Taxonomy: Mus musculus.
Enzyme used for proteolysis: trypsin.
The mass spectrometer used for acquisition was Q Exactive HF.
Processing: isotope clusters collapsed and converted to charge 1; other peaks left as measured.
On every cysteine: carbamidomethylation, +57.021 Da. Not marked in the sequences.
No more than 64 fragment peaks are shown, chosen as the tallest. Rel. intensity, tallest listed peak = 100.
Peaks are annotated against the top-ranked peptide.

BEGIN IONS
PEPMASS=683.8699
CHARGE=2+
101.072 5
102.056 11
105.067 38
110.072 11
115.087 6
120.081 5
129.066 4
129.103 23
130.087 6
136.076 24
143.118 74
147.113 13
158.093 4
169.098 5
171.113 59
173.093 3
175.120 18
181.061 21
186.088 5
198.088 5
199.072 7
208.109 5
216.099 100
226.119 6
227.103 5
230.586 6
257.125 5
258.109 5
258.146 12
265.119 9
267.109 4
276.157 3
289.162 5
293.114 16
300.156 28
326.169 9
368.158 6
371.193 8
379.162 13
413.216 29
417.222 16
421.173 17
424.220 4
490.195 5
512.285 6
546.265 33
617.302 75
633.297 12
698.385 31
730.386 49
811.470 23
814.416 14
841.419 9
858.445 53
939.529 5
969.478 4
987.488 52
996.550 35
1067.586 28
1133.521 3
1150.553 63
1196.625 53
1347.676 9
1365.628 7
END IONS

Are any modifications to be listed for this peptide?
No.

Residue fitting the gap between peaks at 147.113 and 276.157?
For a gap of 129.044, the match is glutamate (E), with residue mass 129.043.

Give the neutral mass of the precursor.
1365.725 Da, which is the difference m/z − 1.00728 multiplied by 2.

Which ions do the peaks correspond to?
147.113: y1 | 276.157: y2 | 413.216: y3 | 512.285: y4 | 698.385: y6 | 811.470: y7 | 939.529: y8 | 996.550: y9 | 1067.586: y10 | 1196.625: y11 | 171.113: b2 | 300.156: b3 | 371.193: b4 | 129.103: y1-H2O | 130.087: y1-NH3 | 258.146: y2-H2O | 143.118: a2 | 257.125: AGQ internal | 258.109: EAG internal | 101.072: imm(Q) | 102.056: imm(E) | 110.072: imm(H)

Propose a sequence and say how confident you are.
AVEAGQLVSVHEK (prob. 0.99)

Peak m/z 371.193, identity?
m/z 371.193 is due to b4, that is, the first 4 residues (AVEA), charge 1+.

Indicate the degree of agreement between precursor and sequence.
Error 0.0 ppm vs. calculated m/z 683.8699.